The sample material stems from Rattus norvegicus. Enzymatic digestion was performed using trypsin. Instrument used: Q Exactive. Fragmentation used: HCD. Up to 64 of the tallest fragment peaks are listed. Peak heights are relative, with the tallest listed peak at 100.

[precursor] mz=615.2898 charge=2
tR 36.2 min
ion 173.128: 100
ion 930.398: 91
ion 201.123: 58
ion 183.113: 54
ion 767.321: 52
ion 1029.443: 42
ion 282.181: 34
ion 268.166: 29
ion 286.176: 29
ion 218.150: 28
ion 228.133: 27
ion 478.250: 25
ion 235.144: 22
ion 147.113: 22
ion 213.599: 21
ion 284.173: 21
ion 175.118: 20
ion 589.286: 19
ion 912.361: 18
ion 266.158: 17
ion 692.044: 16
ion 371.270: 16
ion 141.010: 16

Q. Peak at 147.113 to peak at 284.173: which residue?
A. The two peaks differ by 137.060; this matches histidine (H), residue mass 137.059.

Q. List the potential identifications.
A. VTVYC(cam)EHGHK
Match probability: 0.99
Runners-up: none found

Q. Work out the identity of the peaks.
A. a2 173.128, y7 930.398, b2 201.123, b2-H2O 183.113, y6 767.321, y8 1029.443, b3-H2O 282.181, y4 478.250, y1 147.113, y2 284.173, y5-H2O 589.286, y7-H2O 912.361

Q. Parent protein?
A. 2-oxoadipate dehydrogenase complex component E1 (Dhtkd1, Q4KLP0), residues 60 to 69; the same sequence is also encoded elsewhere (other genes: 1).

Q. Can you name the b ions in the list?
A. b2.

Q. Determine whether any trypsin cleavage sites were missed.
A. Missed sites: 0.

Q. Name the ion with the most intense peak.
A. The peak at m/z 173.128 is assigned to a2, which represents the first 2 residues (VT), charge 1+, minus CO.